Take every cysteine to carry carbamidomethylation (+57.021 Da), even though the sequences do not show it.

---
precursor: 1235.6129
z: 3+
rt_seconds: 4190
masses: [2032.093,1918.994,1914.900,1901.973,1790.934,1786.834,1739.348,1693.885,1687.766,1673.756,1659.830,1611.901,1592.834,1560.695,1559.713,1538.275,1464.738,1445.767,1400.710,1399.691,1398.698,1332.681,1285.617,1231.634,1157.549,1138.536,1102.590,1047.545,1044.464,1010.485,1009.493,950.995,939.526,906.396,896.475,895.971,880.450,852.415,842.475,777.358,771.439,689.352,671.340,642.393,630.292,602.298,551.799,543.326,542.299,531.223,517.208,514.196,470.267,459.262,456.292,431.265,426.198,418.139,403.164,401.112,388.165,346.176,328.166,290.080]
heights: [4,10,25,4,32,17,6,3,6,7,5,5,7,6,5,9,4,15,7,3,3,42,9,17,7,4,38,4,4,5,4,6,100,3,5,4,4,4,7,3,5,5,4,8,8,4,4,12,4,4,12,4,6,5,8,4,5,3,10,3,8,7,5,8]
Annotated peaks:
456.292,y4+
543.326,y5+
642.393,y6+
771.439,y7+
842.475,y8+
939.526,y9+
470.267,y9++
1102.590,y10+
551.799,y10++
1231.634,y11+
1332.681,y12+
1445.767,y13+
1592.834,y14+
1693.885,y15+
1790.934,y16+
895.971,y16++
1918.994,y17+
2032.093,y18+
1464.738,y26++
1538.275,y27++
1739.348,y30++
388.165,b3+
517.208,b4+
630.292,b5+
777.358,b6+
906.396,b7+
1673.756,b14+
1786.834,b15+
1914.900,b16+
1901.973,y17-NH3+
950.995,y17-H2O++
602.298,a5+
290.080,internal CE
328.166,internal PTF-H2O
346.176,internal PTF
403.164,internal CEI
418.139,internal QCE
459.262,internal PTFI
531.223,internal QCEI
689.352,internal PTFITE
896.475,y16++ isotope
Assignment: VQCEIFEETAESHLIQPTFITEYPAEVSPLAR
Estimated confidence: secure, 99%
Mods: only the fixed ones; Elemental formula: C166H254N40O54S; Precursor error: +2.4 ppm; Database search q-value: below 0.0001; From protein: Lysine--tRNA ligase (lysS, Q7N1C8); Organism: Photorhabdus laumondii; Precursor neutral mass: 3703.817 Da

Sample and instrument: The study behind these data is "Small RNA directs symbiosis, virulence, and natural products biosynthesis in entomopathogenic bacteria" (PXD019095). Derived from Photorhabdus laumondii. The study examines how the Hfq-dependent small RNA ArcZ controls specialized metabolite production in entomopathogenic bacteria by base-pairing with the mRNA of the repressor HexA. Label-free proteomics of bacterial cell pellets was used alongside transcriptomics to describe the regulon. The enzyme used for digestion was trypsin. The data come from Q Exactive.